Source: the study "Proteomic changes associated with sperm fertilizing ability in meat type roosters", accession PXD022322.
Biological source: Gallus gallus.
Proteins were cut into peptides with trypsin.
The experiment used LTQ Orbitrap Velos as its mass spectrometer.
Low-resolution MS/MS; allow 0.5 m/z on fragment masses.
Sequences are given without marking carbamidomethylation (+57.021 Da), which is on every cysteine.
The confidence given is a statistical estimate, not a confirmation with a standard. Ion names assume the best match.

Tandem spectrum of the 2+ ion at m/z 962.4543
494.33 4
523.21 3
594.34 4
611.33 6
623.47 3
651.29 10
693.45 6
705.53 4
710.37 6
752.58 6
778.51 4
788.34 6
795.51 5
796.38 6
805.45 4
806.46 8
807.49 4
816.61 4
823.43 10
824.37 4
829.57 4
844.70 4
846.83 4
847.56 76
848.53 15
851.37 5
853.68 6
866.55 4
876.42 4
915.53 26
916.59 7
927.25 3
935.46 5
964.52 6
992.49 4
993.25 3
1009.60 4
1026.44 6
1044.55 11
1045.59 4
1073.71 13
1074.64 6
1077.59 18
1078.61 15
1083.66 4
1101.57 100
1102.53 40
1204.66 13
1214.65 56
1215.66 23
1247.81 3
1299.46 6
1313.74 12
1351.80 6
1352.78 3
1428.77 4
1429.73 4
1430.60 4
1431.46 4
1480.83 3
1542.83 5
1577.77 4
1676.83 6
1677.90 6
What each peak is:
494.33	y(4)
623.47	y(5)
752.58	y(6)
915.53	y(7)
1044.55	y(8)
1101.57	y(9)
1214.65	y(10)
1313.74	y(11)
1428.77	y(12)
1542.83	y(13)
611.33	b(5)
710.37	b(6)
823.43	b(7)
1009.60	b(9)
1430.60	b(12)
1577.77	b(13)
1676.83	b(14)
1026.44	y(8)-H2O
594.34	b(5)-NH3
693.45	b(6)-NH3
805.45	b(7)-H2O
806.46	b(7)-NH3
992.49	b(9)-NH3
795.51	a(7)
807.49	b(7)-NH3 13C
824.37	b(7) 13C
916.59	y(7) 13C
1045.59	y(8) 13C
1102.53	y(9) 13C
1215.66	y(10) 13C
1429.73	y(12) 13C
1431.46	b(12) 13C
1677.90	b(14) 13C
Potential peptides:
1. AFYNDVLGEYEEFVTK | 99%
Molecular formula: C90H126N18O29 | Precursor mass error: +0.1 ppm | Bond coverage: 12 of 15 | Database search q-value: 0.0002 | Organism: Gallus gallus | Observed mass: 1922.894 Da | Residues the ladder does not order: A1-Y3, T15-K16